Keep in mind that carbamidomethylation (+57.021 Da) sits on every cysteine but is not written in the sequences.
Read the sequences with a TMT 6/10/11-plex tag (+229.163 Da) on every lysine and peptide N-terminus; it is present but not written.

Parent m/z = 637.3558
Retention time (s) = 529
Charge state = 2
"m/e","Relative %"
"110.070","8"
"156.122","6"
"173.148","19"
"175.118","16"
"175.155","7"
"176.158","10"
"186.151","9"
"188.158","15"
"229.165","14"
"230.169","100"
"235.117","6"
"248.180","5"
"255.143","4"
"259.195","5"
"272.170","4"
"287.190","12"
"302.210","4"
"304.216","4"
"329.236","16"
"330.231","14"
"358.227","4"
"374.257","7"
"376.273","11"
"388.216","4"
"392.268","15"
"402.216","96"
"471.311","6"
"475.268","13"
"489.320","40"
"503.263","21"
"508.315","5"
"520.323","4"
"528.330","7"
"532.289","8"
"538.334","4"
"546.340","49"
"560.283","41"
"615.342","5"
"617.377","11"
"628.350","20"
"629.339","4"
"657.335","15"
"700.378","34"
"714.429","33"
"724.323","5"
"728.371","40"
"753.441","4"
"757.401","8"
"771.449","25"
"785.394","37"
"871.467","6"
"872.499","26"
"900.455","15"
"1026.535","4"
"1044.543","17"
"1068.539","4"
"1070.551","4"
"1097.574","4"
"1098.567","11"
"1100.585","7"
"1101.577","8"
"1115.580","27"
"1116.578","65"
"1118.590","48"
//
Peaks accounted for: whole tag = 230.169; b2+ = 402.216; y3+ = 546.340; b4+ = 560.283; y2+ = 489.320; b6+ = 728.371; b7+ = 785.394; a6+ = 700.378; y5+ = 714.429; y7+ = 872.499; y6+ = 771.449; b3+ = 503.263; parent-H2O++ = 628.350; b5+ = 657.335; a3+ = 475.268; b1+ = 287.190; y4+ = 617.377; y1+ = 376.273; a4+ = 532.289; a7+ = 757.401; y3-H2O+ = 528.330; y2-H2O+ = 471.311; a1+ = 259.195; a5+ = 629.339
Likeliest peptide: GDTGPAGP(+15.99)K (90%)
Chemical formula: C49[13C]8H94N12[15N]2O18; Explained intensity: 60%; Order taken from the database: none

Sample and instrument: For digestion, trypsin was used. Dissociation method: HCD.